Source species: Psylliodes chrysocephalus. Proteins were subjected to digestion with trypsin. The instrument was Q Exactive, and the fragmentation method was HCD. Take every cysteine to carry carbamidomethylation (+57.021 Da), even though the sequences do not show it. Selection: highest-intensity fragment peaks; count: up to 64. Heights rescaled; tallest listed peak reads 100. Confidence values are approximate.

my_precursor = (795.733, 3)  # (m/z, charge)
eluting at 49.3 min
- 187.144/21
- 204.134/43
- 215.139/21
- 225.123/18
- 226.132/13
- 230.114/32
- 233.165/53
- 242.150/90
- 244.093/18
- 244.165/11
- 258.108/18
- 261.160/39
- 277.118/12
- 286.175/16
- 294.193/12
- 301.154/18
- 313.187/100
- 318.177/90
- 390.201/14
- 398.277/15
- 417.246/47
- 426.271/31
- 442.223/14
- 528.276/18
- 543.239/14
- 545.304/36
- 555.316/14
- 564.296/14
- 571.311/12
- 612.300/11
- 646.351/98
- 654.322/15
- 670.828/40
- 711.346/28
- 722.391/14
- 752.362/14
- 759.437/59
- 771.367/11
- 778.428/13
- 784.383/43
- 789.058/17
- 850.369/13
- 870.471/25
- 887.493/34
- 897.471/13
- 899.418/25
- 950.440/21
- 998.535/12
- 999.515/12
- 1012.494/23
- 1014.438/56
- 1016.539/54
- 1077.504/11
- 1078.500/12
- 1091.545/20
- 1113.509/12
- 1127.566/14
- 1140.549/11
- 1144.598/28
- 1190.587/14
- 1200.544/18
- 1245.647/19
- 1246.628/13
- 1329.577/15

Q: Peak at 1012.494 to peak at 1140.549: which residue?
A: Gap 128.055: glutamine (Q), residue mass 128.059.

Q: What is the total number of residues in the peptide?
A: Its length is 21 residues.

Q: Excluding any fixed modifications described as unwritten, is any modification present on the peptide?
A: No modifications to list.

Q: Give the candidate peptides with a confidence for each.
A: IQAIENDLDQTQEQLTQVNGK
Estimated confidence: very high

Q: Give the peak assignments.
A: 313.187 (b3); 646.351 (y6); 318.177 (y3); 242.150 (b2); 759.437 (y7); 1016.539 (y9); 417.246 (y4); 784.383 (b7); 204.134 (y2); 545.304 (y5); 887.493 (y8); 230.114 (internal QT); 426.271 (b4); 1144.598 (y10); 870.471 (y8-NH3); 1012.494 (b9); 187.144 (internal LT-CO); 215.139 (internal LT); 1245.647 (y11); 301.154 (y3-NH3); 244.093 (internal EN); 528.276 (y5-NH3); 225.123 (b2-NH3); 258.108 (internal QE); 398.277 (a4); 1127.566 (y10-NH3); 555.316 (b5); 897.471 (b8); 998.535 (y9-H2O); 999.515 (y9-NH3); 1140.549 (b10)

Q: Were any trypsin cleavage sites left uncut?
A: Missed sites: 0.

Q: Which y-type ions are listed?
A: y2, y3, y4, y5, y6, y7, y8, y9, y10 and y11.

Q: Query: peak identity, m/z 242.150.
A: m/z 242.150 is labelled b2, which refers to the first 2 residues (IQ), charge 1+.